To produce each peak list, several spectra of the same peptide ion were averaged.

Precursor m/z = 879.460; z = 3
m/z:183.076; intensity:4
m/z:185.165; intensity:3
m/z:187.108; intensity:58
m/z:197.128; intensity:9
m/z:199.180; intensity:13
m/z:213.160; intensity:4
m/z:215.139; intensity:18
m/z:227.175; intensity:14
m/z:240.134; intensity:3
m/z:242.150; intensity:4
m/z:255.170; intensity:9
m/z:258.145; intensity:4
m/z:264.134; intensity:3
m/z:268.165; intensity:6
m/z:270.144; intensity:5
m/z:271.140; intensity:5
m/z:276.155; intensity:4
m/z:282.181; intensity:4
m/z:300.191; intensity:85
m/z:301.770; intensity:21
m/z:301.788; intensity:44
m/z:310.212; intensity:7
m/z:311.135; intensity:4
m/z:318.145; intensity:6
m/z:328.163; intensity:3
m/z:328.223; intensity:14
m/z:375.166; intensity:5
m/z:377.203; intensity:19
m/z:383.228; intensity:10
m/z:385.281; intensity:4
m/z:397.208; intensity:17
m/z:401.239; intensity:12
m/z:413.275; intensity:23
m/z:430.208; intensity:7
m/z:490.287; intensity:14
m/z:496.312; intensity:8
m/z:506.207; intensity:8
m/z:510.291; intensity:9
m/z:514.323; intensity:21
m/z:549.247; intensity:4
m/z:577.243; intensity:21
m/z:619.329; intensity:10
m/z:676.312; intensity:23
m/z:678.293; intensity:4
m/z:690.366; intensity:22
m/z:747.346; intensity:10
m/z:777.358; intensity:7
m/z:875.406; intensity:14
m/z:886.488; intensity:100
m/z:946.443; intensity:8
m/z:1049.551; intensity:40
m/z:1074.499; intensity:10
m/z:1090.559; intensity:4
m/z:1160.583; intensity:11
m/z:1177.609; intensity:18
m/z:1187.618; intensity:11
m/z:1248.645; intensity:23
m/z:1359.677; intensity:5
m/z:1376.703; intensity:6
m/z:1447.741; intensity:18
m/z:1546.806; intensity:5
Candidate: SVIITPGYGMAVAQAQYPVAEITEK
Match confidence: firm
PTMs: none
Formula: C119H190N28O37S
Explained intensity: 76%
Cleavages seen: 16 of 24
Taxon: Escherichia coli
Order taken from the database: S1-V2, P6-A11, P18-V19, E24-K25
Assigned peaks:
y8	886.488
b3	300.191
b2	187.108
y9	1049.551
y11	1248.645
b4	413.275
y6	690.366
PGYGMA internal	577.243
b5	514.323
y3	377.203
y13	1447.741
IT internal	215.139
y10	1177.609
PVAE internal	397.208
IIT internal	328.223
II internal	227.175
y4	490.287
II-CO internal	199.180
y10-NH3	1160.583
y5	619.329
PV internal	197.128
PVAEI internal	510.291
PGYGM internal	506.207
b5-H2O	496.312
IIT-H2O internal	310.212
PVA internal	268.165
PGY internal	318.145
y12	1376.703
PGYG internal	375.166
AQA internal	271.140
y12-NH3	1359.677
y14	1546.806
y2-H2O	258.145
VI internal	213.160
a4	385.281
b3-H2O	282.181
y2	276.155
b11	1090.559
AVA internal	242.150
VI-CO internal	185.165
QAQ internal	328.163

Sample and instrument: Sample from Escherichia coli. Fragmentation mode: HCD.